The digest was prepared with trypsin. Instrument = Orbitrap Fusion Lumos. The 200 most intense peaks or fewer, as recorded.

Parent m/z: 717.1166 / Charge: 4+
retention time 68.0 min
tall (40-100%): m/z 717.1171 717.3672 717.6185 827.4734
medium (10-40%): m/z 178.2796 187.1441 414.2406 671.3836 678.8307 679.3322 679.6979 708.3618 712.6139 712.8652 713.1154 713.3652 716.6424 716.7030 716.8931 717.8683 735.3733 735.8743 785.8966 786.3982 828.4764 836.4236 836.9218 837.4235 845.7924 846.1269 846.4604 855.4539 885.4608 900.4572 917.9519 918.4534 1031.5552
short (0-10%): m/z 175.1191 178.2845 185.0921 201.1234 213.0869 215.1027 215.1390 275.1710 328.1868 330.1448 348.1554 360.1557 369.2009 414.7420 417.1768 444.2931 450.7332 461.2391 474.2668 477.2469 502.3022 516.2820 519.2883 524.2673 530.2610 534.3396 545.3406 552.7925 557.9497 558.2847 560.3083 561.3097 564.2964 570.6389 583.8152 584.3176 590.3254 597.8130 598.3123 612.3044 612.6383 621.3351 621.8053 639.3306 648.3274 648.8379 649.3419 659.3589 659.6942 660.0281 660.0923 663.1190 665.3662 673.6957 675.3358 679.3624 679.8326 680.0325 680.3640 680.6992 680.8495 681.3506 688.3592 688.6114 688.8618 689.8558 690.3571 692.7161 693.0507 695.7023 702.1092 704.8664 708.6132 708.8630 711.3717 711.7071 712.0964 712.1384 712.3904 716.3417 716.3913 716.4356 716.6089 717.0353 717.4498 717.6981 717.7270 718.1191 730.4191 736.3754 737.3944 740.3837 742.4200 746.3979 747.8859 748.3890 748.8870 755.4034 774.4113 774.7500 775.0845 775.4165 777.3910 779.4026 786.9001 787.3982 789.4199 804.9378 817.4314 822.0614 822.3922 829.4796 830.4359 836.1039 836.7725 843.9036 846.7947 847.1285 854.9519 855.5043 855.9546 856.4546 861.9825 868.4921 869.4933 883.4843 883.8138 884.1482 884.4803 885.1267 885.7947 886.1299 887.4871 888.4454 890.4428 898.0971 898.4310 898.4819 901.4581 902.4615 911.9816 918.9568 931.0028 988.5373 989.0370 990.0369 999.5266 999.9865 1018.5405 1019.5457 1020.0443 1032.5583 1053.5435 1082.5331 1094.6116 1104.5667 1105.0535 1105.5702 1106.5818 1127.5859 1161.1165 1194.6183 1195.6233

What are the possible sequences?
DPFGIKPLYYTTINDQVYFASERK
Certainty: very high, 99%
Alternative assignments: -

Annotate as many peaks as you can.
a2 (185.0921) | int TI-CO (187.1441) | b2 (213.0869) | int TI (215.1390) | b3 (360.1557) | y6^2+ (369.2009) | b4 (417.1768) | y7^2+ (450.7332) | int KPLY (502.3022) | b9^2+ (516.2820) | y4 (519.2883) | y13^3+ (524.2673) | b5 (530.2610) | y14^3+ (557.9497) | y14^3+ iso1 (558.2847) | y9^2+ (564.2964) | y5 (590.3254) | b10^2+ (597.8130) | b10^2+ iso1 (598.3123) | y15^3+ (612.3044) | y15^3+ iso1 (612.6383) | y10^2+ (621.8053) | b11-H2O^2+ (639.3306) | y11^2+ (678.8307) | y11^2+ iso1 (679.3322) | y11^2+ iso2 (679.8326) | y23^4+ (688.3592) | y23^4+ iso1 (688.6114) | y23^4+ iso2 (688.8618) | b12-H2O^2+ (689.8558) | b12-H2O^2+ iso1 (690.3571) | precursor-H2O^4+ (712.6139) | precursor-NH3^4+ (712.8652) | precursor-NH3^4+ iso1 (713.1154) | precursor-NH3^4+ iso2 (713.3652) | precursor^4+ (717.1171) | precursor^4+ iso1 (717.3672) | precursor^4+ iso2 (717.6185) | precursor^4+ iso3 (717.8683) | y12^2+ (735.3733) | y12^2+ iso1 (735.8743) | y12^2+ iso2 (736.3754) | y6 (737.3944) | b13-H2O^2+ (746.3979) | b7 (755.4034) | y13-NH3^2+ (777.3910) | y19^3+ (779.4026) | y13^2+ (785.8966) | y13^2+ iso1 (786.3982) | y13^2+ iso2 (786.9001) | y13^2+ iso3 (787.3982) | y21^3+ (836.1039) | y14^2+ (836.4236) | y14^2+ iso1 (836.9218) | y14^2+ iso2 (837.4235) | b8 (868.4921) | b8 iso1 (869.4933) | y22^3+ (885.1267) | y22^3+ iso1 (885.4608) | y22^3+ iso2 (885.7947) | y22^3+ iso3 (886.1299) | y7 (900.4572) | y7 iso1 (901.4581) | y7 iso2 (902.4615) | y15^2+ (917.9519) | y15^2+ iso1 (918.4534) | y15^2+ iso2 (918.9568) | y8 (999.5266) | b9 (1031.5552) | b9 iso1 (1032.5583) | y9 (1127.5859) | b10 (1194.6183) | b10 iso1 (1195.6233)